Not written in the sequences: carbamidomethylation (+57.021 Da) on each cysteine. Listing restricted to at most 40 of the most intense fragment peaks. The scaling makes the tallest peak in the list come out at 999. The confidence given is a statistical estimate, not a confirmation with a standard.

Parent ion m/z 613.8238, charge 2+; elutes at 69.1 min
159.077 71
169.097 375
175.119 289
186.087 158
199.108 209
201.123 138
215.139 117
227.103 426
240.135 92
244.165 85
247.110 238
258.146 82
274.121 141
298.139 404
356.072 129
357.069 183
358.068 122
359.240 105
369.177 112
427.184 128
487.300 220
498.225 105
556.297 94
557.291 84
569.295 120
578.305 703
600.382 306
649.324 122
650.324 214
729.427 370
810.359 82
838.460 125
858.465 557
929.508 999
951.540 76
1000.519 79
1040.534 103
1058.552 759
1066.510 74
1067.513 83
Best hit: APEAEEIQIAR
Certainty: 99%
Also possible: n/a
Elemental formula: C52H87N15O19 | Calculated mass: 1225.6303 Da | Share of listed intensity explained: 71% | Protein match: Dihydroorotase (pyrC, O66990) | Residues: 206-216 | Taxon: Aquifex aeolicus | Precursor neutral mass: 1225.633 Da | Order not shown by the fragments: I9-A10
Matched peaks: y1 +R = 175.119, y3 +IA = 359.240, y4 +Q = 487.300, y5 +I = 600.382, y6 +E = 729.427, y7 +E = 858.465, y8 +A = 929.508, y9 +E = 1058.552, y10^2+ +P = 578.305, b2 +AP = 169.097, b3 +E = 298.139, b4 +A = 369.177, b5 +E = 498.225, y9-H2O = 1040.534, y10-H2O^2+ = 569.295, int PE-CO = 199.108, int PE = 227.103, int PEAE = 427.184

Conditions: Source organism: Aquifex aeolicus. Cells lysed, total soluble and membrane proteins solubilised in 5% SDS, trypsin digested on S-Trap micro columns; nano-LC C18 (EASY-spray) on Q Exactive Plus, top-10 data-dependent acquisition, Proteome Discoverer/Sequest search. Recorded for this sample: strain: VF5; material: cells; medium: SME mineral medium with thiosulfate under H2/CO2; time: late exponential phase; extract: total protein extract (5% SDS), S-Trap digestion. Proteolytic enzyme: trypsin. Ion dissociation was performed by HCD.